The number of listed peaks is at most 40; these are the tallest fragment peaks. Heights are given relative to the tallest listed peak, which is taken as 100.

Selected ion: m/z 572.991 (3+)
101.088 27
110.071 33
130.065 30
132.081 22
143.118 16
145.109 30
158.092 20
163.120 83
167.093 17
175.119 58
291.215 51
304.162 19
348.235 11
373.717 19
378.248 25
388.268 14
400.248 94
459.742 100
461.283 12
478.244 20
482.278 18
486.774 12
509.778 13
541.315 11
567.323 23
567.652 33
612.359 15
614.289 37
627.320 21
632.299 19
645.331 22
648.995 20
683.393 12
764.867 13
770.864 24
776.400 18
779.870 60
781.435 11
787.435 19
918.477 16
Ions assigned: {"y1": 175.12, "y7^2+": 400.25, "b4^2+": 373.72, "b6": 918.48, "b6^2+": 459.74, "y1-NH3": 158.09, "y4-NH3": 541.32, "y5-NH3": 612.36, "y6-NH3": 683.39, "cleaved tag": 145.11}
ID: (itraq4)-EK(itraq4)AEGDVAALNRR
Certainty: highly likely, 90%
PTMs: an iTRAQ 4-plex tag on the N-terminus and an iTRAQ 4-plex tag on K2
Calculated mass: 1715.9522 Da
Backbone bonds with an ion: 3 of 12
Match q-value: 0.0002
Organism: Homo sapiens
Observed mass: 1715.951 Da
Order not fixed by the main ion series: E1-E4, G5-D6, V7-R12

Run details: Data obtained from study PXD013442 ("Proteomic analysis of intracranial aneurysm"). Sample source (organism): Homo sapiens. Conditions of this sample: material: brain vessel tissue; groups in itraq mix: control and three intracranial aneurysm subgroups (pooled). The proteins had been digested by trypsin. Spectra were acquired by HCD fragmentation; the instrument was LTQ Orbitrap.